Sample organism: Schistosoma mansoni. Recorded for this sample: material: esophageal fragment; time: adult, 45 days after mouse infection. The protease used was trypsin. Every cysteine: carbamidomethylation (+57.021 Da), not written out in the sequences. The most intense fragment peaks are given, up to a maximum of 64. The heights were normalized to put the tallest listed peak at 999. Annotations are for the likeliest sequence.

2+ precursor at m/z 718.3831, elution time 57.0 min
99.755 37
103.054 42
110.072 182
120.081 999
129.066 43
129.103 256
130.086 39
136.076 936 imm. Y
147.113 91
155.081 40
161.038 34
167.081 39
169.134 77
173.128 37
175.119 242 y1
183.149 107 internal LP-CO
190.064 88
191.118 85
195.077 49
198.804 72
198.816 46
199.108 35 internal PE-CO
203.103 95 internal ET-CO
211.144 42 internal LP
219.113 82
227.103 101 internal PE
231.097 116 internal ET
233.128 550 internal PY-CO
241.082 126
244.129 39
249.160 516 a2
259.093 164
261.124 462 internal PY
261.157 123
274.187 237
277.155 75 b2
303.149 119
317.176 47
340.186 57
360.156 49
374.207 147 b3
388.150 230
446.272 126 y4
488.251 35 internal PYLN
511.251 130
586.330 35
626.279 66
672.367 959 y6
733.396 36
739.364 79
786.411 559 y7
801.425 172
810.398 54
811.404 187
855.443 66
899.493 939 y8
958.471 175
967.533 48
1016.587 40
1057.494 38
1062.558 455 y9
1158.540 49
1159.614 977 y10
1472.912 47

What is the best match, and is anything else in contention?
  YLPYLNPETGLR | 99%

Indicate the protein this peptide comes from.
Putative surface protein PspC (A0A5K4EF00), residues 36 to 47; number of other genes with the same peptide: 2.

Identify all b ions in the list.
b2 and b3.

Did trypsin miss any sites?
None present.

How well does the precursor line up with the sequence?
Theoretical m/z = 718.3826, thus error = +0.6 ppm.